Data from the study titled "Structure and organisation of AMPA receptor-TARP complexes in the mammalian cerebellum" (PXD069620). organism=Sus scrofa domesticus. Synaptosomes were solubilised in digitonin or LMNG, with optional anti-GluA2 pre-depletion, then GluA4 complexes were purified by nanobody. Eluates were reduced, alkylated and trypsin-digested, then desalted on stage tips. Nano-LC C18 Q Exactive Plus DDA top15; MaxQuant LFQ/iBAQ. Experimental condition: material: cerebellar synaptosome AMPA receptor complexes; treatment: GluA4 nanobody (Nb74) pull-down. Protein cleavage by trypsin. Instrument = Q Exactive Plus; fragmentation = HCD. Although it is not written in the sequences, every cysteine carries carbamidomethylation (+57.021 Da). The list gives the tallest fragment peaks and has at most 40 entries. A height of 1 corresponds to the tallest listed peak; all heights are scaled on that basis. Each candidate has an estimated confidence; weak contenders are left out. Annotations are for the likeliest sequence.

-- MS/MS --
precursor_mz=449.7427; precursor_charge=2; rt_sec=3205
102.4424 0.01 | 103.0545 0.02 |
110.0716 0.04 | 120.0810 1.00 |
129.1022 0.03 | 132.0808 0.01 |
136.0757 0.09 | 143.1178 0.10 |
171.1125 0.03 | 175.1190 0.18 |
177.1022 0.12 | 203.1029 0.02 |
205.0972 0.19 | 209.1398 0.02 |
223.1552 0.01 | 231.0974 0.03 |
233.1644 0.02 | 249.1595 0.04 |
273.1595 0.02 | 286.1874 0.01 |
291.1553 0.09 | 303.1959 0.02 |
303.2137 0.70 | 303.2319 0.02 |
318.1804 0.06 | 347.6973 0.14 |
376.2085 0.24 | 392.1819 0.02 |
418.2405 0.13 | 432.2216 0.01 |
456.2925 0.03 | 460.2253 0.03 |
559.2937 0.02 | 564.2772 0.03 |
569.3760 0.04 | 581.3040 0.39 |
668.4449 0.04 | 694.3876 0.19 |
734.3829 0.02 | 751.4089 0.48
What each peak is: {"y(1)": 175.1190, "y(2)": 303.2137, "y(3)": 418.2405, "y(4)": 581.3040, "y(4)^2": 291.1553, "y(5)": 694.3876, "y(5)^2": 347.6973, "y(6)": 751.4089, "y(6)^2": 376.2085, "b(2)": 205.0972, "b(3)": 318.1804, "y(2)-NH3": 286.1874, "y(4)-NH3": 564.2772, "y(6)-NH3": 734.3829, "a(2)": 177.1022, "GL-CO internal": 143.1178, "GL internal": 171.1125, "LYD internal": 392.1819, "F immonium": 120.0810, "Y immonium": 136.0757}
Candidates, best first:
1) FGLYDKR	very strong, 99%
Chemical formula: C42H63N11O11
Monoisotopic mass: 897.4709 Da
Error: -0.0 ppm
Backbone bonds with an ion: 6 of 6
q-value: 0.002
Observed mass: 897.471 Da
Termini: one end was not made by the enzyme